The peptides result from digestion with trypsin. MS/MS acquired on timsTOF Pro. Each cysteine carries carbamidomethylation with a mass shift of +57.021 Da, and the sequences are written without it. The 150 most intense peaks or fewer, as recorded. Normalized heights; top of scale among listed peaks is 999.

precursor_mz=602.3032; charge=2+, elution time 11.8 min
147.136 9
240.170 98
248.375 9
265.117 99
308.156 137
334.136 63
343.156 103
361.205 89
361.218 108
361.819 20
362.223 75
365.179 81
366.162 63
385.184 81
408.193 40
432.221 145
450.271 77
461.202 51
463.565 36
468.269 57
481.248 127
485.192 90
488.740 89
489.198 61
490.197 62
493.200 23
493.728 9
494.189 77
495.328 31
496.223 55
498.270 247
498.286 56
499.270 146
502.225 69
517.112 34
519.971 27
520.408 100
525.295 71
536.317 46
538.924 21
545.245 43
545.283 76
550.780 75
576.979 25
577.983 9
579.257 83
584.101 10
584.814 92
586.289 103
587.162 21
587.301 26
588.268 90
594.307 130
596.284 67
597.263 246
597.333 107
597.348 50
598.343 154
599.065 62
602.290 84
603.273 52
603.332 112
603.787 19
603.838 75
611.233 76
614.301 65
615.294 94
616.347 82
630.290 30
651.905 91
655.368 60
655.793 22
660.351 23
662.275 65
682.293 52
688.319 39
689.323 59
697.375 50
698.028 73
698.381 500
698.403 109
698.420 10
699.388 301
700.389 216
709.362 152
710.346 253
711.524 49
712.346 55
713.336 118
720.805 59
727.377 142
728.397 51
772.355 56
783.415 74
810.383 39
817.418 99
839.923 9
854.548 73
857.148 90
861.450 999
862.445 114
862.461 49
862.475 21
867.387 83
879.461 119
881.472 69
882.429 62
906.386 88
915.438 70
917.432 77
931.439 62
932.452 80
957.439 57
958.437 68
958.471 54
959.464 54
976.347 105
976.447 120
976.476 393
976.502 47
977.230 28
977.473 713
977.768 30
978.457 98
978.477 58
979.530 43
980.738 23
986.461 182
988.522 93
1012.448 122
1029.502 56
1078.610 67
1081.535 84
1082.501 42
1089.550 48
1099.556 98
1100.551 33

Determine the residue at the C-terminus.
The residue is arginine (R).

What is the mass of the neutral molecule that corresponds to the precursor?
Evaluating 2 × (m/z − 1.00728) gives 1202.592 Da.

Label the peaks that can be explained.
| m/z | ion |
|---|---|
| 361.218 | y3 |
| 498.286 | y4 |
| 597.348 | y5 |
| 698.403 | y6 |
| 861.450 | y7 |
| 976.476 | y8 |
| 488.740 | y8^2 |
| 1089.550 | y9 |
| 545.283 | y9^2 |
| 343.156 | b3 |
| 1029.502 | b9 |
| 481.248 | y4-NH3 |
| 958.471 | y8-H2O |
| 959.464 | y8-NH3 |
| 489.198 | b4-NH3 |
| 688.319 | b6-H2O |
| 689.323 | b6-NH3 |
| 1012.448 | b9-NH3 |
| 862.461 | y7+i |

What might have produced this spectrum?
NIDYTVHSVR
How sure: 99%